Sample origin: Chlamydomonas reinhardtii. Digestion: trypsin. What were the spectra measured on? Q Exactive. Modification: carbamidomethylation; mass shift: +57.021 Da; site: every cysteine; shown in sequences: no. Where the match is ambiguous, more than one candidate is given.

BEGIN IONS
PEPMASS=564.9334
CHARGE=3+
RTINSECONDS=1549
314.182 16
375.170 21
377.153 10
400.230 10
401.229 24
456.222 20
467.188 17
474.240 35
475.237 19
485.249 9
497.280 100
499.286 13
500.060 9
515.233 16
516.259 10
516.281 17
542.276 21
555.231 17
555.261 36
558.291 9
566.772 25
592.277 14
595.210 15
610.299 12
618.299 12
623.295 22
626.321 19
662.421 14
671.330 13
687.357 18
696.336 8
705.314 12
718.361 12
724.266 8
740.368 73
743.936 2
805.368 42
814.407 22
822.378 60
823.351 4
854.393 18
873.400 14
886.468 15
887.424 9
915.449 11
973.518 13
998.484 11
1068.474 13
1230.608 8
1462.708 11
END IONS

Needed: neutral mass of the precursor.
A neutral mass of 1691.778 Da follows from (m/z − 1.00728) × 3.

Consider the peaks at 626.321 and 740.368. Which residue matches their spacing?
For a gap of 114.047, the match is asparagine (N), with residue mass 114.043.

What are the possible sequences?
CTLVYGQMNEPPGAR
Confidence: 0.99

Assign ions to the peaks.
y4 at 400.230, y5 at 497.280, y6 at 626.321, y7 at 740.368, b3 at 375.170, b4 at 474.240, b7 at 822.378, y8-NH3 at 854.393, b4-H2O at 456.222, b7-NH3 at 805.368

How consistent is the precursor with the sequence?
From the calculated m/z, 564.9326, an error of +1.4 ppm follows.